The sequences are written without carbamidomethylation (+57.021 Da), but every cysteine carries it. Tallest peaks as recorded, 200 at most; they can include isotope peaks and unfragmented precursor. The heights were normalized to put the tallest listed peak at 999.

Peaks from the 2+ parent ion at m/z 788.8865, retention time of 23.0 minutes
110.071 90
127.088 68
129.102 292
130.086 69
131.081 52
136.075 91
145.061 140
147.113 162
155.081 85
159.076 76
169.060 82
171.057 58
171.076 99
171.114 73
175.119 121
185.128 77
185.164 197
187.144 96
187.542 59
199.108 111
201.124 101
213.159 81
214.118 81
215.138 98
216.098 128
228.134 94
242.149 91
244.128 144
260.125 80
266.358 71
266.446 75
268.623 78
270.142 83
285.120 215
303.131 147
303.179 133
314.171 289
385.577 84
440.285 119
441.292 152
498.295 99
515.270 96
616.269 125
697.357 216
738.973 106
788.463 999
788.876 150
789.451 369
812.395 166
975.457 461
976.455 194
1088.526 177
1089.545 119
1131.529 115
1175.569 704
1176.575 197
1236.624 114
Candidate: SGASVSLYDGNEHLK
Assignment confidence: 0.99
PTMs: none
Elemental formula: C67H105N19O25
Monoisotopic mass: 1575.7529 Da
Precursor error: +3.5 ppm
Bond coverage: 8 of 14
Source protein: UDP-N-acetylmuramoylalanine--D-glutamate ligase (murD, B0M8Y6)
Ions assigned: 147.113 [y1+] | 697.357 [y6+] | 812.395 [y7+] | 975.457 [y8+] | 1175.569 [y10+] | 145.061 [b2+] | 216.098 [b3+] | 303.131 [b4+] | 129.102 [y1-H2O+] | 130.086 [y1-NH3+] | 285.120 [b4-H2O+] | 110.071 [H immonium] | 136.075 [Y immonium] | 976.455 [y8+ isotope] | 1176.575 [y10+ isotope]

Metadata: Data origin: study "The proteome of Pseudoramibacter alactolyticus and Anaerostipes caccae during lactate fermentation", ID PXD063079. Species in the dataset: Anaerostipes caccae and Pseudoramibacter alactolyticus. Recorded for this sample: material: cells; time: mid-exponential phase. The protease here was trypsin. Fragment spectra were generated by HCD and measured on Q Exactive.